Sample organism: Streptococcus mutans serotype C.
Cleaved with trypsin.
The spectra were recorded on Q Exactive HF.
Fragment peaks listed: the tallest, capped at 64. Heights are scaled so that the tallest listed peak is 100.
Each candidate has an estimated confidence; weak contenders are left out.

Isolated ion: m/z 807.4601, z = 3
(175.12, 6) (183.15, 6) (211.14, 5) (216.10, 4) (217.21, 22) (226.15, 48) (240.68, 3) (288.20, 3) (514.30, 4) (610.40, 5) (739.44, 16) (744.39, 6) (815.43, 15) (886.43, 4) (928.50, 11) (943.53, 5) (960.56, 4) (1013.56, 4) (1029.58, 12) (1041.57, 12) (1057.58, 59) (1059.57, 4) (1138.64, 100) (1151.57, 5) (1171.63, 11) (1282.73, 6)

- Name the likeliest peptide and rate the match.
  VRQIIEFGNPKPLLATEIPER - confident

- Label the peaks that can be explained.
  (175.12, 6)[y1] (183.15, 6)[int PL-CO] (211.14, 5)[int PL] (216.10, 4)[n/a] (217.21, 22)[n/a] (226.15, 48)[int PK] (240.68, 3)[n/a] (288.20, 3)[n/a] (514.30, 4)[y4] (610.40, 5)[b5] (739.44, 16)[b6] (744.39, 6)[y6] (815.43, 15)[y7] (886.43, 4)[n/a] (928.50, 11)[y8] (943.53, 5)[b8] (960.56, 4)[n/a] (1013.56, 4)[n/a] (1029.58, 12)[n/a] (1041.57, 12)[n/a] (1057.58, 59)[b9] (1059.57, 4)[n/a] (1138.64, 100)[y10] (1151.57, 5)[n/a] (1171.63, 11)[n/a] (1282.73, 6)[b11]

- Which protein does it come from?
  Universal stress protein (IGS65_009305, A0AAX1K329), residues 83 to 103.

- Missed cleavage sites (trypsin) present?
  Number missed: 1, directly after R2.